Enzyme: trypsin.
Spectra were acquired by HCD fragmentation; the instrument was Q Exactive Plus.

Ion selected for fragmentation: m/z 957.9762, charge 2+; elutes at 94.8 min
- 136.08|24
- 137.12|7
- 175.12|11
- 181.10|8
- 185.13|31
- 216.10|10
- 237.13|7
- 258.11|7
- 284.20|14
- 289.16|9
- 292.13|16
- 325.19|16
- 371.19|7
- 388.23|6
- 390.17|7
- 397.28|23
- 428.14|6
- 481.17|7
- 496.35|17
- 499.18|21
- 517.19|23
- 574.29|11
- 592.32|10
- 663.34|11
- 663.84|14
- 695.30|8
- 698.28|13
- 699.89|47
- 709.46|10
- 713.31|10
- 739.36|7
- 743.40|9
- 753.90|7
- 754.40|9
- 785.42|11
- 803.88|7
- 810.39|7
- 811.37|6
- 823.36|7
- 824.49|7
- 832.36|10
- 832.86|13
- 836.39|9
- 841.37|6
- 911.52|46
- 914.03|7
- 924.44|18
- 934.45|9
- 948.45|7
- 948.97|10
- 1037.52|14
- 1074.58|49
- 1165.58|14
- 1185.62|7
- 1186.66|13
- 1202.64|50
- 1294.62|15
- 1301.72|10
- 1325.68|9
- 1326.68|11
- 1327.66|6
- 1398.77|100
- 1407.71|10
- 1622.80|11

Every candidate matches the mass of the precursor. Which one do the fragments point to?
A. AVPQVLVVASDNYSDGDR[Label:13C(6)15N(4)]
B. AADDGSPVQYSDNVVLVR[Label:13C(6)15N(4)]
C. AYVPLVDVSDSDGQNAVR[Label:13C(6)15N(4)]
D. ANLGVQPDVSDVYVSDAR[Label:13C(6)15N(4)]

Best fit: B

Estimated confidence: firm
Annotated peaks:
185.13 y1
284.20 y2
397.28 y3
496.35 y4
709.46 y6
824.49 y7
911.52 y8
1074.58 y9
1202.64 y10
1301.72 y11
1398.77 y12
699.89 y12++
743.40 y13++
258.11 b3
517.19 b6
713.31 b8
841.37 b9
1185.62 y10-NH3
499.18 b6-H2O
695.30 b8-H2O
823.36 b9-H2O
948.97 prec-H2O++
292.13 int(QY)
325.19 int(PVQ)
136.08 Y immonium